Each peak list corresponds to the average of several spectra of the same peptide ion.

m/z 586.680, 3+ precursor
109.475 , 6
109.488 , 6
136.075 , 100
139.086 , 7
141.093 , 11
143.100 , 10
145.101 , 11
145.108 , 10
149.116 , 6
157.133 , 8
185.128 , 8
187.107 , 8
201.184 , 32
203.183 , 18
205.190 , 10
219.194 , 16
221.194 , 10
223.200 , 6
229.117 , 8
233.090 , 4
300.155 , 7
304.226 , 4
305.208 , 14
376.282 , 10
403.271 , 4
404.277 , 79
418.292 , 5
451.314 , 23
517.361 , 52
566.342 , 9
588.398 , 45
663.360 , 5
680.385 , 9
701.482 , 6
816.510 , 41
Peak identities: 136.075 [imm. Y], 404.277 [b1], 517.361 [b2], 588.398 [b3], 816.510 [b5], 451.314 [y1], 305.208 [whole tag], 376.282 [a1], 566.342 [y2], 680.385 [y3], 229.117 [internal LD], 157.133 [internal LA-CO], 185.128 [internal LA], 300.155 [internal ALD], 701.482 [b4], 663.360 [y3-NH3]
Top hit: [+304.2054]-VLALDVYNDK[+304.2054] - 99%
Formula: C66[13C]14H132N18[15N]2O23 | Calculated monoisotopic mass: 1757.0185 Da | Explained intensity: 70% | Bond coverage: 8 of 9 | Order taken from the database: V6-Y7

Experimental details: The specimen is from Arabidopsis thaliana. Fragmentation technique: HCD.